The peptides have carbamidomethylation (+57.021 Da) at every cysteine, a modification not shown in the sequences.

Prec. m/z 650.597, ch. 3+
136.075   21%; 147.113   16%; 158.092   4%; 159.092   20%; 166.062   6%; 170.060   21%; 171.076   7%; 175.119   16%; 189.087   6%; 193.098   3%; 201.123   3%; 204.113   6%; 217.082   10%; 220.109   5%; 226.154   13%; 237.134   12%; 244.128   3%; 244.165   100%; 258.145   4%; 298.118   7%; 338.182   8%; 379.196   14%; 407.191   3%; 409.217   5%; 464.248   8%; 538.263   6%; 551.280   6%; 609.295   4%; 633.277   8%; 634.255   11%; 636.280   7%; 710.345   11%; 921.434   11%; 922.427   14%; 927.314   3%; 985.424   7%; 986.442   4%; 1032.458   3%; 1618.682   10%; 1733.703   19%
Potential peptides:
1) TDDGCLENTPDTAEFSR with a sodium ion in place of a proton (+21.982 Da) (unlocalised) [90%]
From protein: Isoform 2 of Neuroendocrine protein 7B2 (SCG5, P05408-2) | Protein positions: 125-141 | Organism: Homo sapiens | Observed mass: 1948.769 Da
Fragment annotation: 158.09 (y1-17) | 175.12 (y1) | 189.09 (a2) | 217.08 (b2) | 409.22 (y3) | 538.26 (y4) | 609.30 (y5) | 710.35 (y6) | 922.43 (y8) | 927.31 (b8) | 1618.68 (y14) | 1733.70 (y15)

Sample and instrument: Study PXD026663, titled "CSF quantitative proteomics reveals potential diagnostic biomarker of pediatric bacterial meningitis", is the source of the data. The sample was sourced from Homo sapiens. Conditions of this sample: material: cerebrospinal fluid. Digestion protease: trypsin. Run on Q Exactive. Multiply charged fragments may be listed at their singly charged m/z, since the data were charge-deconvoluted.